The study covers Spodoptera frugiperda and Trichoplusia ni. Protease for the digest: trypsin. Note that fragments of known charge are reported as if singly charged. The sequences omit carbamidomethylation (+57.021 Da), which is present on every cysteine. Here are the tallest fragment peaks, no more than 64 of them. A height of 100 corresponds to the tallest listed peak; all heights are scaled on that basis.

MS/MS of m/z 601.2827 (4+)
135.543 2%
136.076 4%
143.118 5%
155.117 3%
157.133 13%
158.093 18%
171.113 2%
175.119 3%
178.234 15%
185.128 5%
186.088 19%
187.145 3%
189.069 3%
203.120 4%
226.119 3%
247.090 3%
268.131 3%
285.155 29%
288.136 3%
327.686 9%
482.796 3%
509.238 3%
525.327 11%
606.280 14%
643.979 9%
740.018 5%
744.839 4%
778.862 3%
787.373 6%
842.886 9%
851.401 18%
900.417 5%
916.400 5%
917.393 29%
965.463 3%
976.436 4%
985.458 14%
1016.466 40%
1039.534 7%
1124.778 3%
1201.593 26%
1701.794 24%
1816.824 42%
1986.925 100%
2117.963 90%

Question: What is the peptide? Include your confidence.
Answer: NAVMGLDGASSASSDRNDEPRPR, 99%

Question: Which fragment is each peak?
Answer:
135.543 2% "?"
136.076 4% "?"
143.118 5% "int AV-CO"
155.117 3% "?"
157.133 13% "?"
158.093 18% "a2+"
171.113 2% "int AV"
175.119 3% "y1+"
178.234 15% "?"
185.128 5% "?"
186.088 19% "b2+"
187.145 3% "?"
189.069 3% "int MG"
203.120 4% "?"
226.119 3% "?"
247.090 3% "?"
268.131 3% "b3-NH3+"
285.155 29% "b3+"
288.136 3% "int VMG"
327.686 9% "y5++"
482.796 3% "?"
509.238 3% "?"
525.327 11% "y4+"
606.280 14% "y17+++"
643.979 9% "y18+++"
740.018 5% "?"
744.839 4% "?"
778.862 3% "y14-NH3++"
787.373 6% "y14++"
842.886 9% "y16-NH3++"
851.401 18% "y16++"
900.417 5% "?"
916.400 5% "?"
917.393 29% "?"
965.463 3% "y18++"
976.436 4% "?"
985.458 14% "b11-H2O+"
1016.466 40% "?"
1039.534 7% "y8+"
1124.778 3% "?"
1201.593 26% "?"
1701.794 24% "y16+"
1816.824 42% "y17+"
1986.925 100% "y19+"
2117.963 90% "y20+"